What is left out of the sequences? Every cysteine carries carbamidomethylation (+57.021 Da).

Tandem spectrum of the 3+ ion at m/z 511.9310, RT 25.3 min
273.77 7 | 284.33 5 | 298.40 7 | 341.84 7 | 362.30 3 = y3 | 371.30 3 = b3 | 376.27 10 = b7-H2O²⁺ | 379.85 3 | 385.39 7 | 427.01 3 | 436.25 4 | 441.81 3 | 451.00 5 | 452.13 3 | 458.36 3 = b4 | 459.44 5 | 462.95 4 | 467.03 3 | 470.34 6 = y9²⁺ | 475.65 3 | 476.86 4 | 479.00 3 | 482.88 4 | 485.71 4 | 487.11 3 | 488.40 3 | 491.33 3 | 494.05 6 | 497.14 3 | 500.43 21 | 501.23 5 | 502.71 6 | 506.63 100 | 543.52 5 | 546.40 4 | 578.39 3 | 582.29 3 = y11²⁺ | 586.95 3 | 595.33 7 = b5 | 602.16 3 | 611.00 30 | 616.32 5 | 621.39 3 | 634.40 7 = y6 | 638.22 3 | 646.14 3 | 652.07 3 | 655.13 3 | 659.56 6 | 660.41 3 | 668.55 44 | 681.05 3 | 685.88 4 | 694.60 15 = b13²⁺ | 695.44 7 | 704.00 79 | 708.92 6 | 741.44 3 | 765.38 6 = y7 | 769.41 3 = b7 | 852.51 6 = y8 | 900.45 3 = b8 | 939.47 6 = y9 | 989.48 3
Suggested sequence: TRISHSSMQGSSKK
Certainty: very high
Molecular formula: C61H108N22O22S
Calculated mass: 1532.7729 Da
Precursor mass error: -1.1 ppm
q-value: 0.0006
Organism: Pogona vitticeps

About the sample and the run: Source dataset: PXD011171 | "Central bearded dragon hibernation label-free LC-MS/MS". The sample comes from Pogona vitticeps. Proteolytic enzyme: trypsin. For these measurements the instrument was Orbitrap Fusion Lumos. Fragment tolerance: 0.5 m/z.